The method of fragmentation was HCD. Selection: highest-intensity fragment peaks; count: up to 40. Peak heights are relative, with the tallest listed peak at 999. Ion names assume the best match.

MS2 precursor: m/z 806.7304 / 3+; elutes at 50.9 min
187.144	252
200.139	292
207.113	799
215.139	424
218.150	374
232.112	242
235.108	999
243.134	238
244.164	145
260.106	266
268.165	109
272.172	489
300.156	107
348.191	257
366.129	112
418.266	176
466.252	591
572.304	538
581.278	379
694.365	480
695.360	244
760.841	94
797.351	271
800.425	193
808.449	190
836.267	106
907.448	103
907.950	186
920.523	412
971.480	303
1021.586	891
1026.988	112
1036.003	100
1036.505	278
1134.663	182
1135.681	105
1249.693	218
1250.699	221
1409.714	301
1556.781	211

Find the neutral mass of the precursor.
M = (m/z − 1.00728) × 3 = 2417.169 Da.

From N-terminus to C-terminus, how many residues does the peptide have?
Number of residues: 22.

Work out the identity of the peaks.
m/z 272.172: y2 +PR
m/z 466.252: y4 +GH
m/z 581.278: y5 +D
m/z 694.365: y6 +L
m/z 920.523: y8 +LL
m/z 1021.586: y9 +T
m/z 1134.663: y10 +I
m/z 1249.693: y11 +D
m/z 1409.714: y12 +C[Carbamidomethyl]
m/z 1556.781: y13 +F
m/z 907.448: y16++ +GAE
m/z 971.480: y18++ +GA
m/z 1036.003: y19++ +E
m/z 235.108: b2 +AY
m/z 348.191: b3 +L
m/z 1026.988: y19-H2O++
m/z 207.113: a2
m/z 187.144: int. IT-CO
m/z 215.139: int. IT
m/z 243.134: int. LE
m/z 300.156: int. LEG
m/z 907.950: y16++ 13C
m/z 1250.699: y11 13C

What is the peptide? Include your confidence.
AYLEGAGAEFC[Carbamidomethyl]DITLLLDGHPR
Reliability: 0.99

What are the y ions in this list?
y2, y4, y5, y6, y8, y9, y10, y11, y12, y13, y16, y18 and y19.